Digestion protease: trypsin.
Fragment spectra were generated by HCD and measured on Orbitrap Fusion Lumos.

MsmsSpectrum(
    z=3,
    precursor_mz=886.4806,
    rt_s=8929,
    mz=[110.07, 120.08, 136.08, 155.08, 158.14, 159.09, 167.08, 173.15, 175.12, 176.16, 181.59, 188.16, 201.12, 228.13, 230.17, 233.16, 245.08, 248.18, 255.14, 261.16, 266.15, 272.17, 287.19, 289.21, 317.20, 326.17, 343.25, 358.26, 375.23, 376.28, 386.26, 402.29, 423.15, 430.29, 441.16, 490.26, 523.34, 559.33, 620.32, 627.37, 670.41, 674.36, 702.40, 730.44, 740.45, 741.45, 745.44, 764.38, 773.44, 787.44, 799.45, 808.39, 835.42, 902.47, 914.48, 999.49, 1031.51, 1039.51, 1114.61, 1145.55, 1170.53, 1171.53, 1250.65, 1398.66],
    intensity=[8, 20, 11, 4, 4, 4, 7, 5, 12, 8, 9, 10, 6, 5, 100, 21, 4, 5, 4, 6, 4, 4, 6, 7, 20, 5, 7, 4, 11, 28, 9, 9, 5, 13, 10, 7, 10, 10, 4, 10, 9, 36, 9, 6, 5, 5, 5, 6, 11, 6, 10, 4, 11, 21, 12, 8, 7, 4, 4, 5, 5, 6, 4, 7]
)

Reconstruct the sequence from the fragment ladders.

Converting the precursor at m/z 886.4806 (3+) to neutral mass gives 2656.420 Da.

Beginning at water plus a proton (19.018), read the y ions from the C-terminus:
y1 376.28: +357.26 = K(+229.16)
y2 523.34: +147.06 = F
y3 670.41: +147.07 = F
y4 799.45: +129.04 = E
y5 914.48: +115.03 = D
Intact peptide (MH+) less the final y ion: 1742.95 = an unresolved gap

b ions read from the N-terminal end; the starting point is a proton (1.007):
b1 317.20: +316.19 = S with the terminal +229.16
b2 430.29: +113.09 = L/I
b3 559.33: +129.04 = E
b4 674.36: +115.03 = D
b5 787.44: +113.08 = L/I
b6 902.47: +115.03 = D
b7 1031.51: +129.04 = E
b8 1145.55: +114.04 = N

Across the two ladders, b 1145.55 to the complement of y 914.48: 598.40 = an unresolved gap

Reading, N- to C-terminus: [TMT6plex]-SLEDLDEN<598.40>DEFFK[TMT6plex] (unresolved stretches are given as masses). Leu and Ile weigh the same, so both are written L.

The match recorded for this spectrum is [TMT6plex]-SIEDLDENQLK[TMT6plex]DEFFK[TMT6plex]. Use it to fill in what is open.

598.40 = QLK[TMT6plex] (calculated 598.401)
Its calculated mass is 2656.420 Da, and the precursor gives 2656.420.

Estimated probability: 0.99
Labelled peaks: y1 376.28, y2 523.34, y3 670.41, y4 799.45, y5 914.48, b1 317.20, b2 430.29, b3 559.33, b4 674.36, b5 787.44, b6 902.47, b7 1031.51, b8 1145.55, y1-18 358.26, y6-18^2 627.37, a1 289.21, a2 402.29, immonium F 120.08, intact tag 230.17
Likely interfering peptide: [TMT6plex]-QFDGSAFGATYASQPLDESWPR/3 at m/z 887.09, with y1 175.12, y2 272.17, b3 620.32, b5 764.38, b6 835.42, y8 999.49, b8 1039.51